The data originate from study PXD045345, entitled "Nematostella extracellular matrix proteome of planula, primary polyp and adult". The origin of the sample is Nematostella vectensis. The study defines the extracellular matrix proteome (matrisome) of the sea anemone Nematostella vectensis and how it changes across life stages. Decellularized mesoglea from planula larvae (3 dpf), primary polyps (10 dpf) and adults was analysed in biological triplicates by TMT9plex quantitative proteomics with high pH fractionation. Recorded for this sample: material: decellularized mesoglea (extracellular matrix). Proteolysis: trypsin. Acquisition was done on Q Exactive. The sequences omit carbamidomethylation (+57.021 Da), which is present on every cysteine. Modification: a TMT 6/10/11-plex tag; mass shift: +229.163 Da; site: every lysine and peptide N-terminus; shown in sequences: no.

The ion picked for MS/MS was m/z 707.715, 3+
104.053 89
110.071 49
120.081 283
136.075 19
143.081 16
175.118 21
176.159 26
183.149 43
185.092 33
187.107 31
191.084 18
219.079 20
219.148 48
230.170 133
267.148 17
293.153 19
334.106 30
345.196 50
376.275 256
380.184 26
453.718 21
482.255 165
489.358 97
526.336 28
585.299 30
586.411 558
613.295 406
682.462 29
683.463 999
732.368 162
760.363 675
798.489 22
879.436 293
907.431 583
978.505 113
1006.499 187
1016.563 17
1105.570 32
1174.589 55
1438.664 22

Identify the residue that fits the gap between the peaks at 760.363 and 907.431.
Between the peaks lies a gap of 147.068, matching phenylalanine (F), for which the residue mass is 147.068.

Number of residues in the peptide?
Residues: 14.

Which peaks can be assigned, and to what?
376.275 [y1+ +K], 489.358 [y2+ +I], 586.411 [y3+ +P], 683.463 [y4+ +P], 798.489 [y5+ +D], 1016.563 [y7+ +SM], 345.196 [b1+ +D], 482.255 [b2+ +H], 613.295 [b3+ +M], 760.363 [b4+ +F], 907.431 [b5+ +F], 1006.499 [b6+ +V], 1105.570 [b7+ +V], 1438.664 [b10+ +SMD], 1174.589 [b8-H2O+], 585.299 [a3+], 732.368 [a4+], 879.436 [a5+], 978.505 [a6+], 187.107 [int. VS], 191.084 [int. SM-CO], 219.079 [int. SM], 334.106 [int. SMD], 104.053 [Imm-M], 110.071 [Imm-H], 120.081 [Imm-F], 230.170 [whole tag]

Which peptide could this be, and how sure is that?
DHMFFVVSMDPPIK
Reliability: 0.99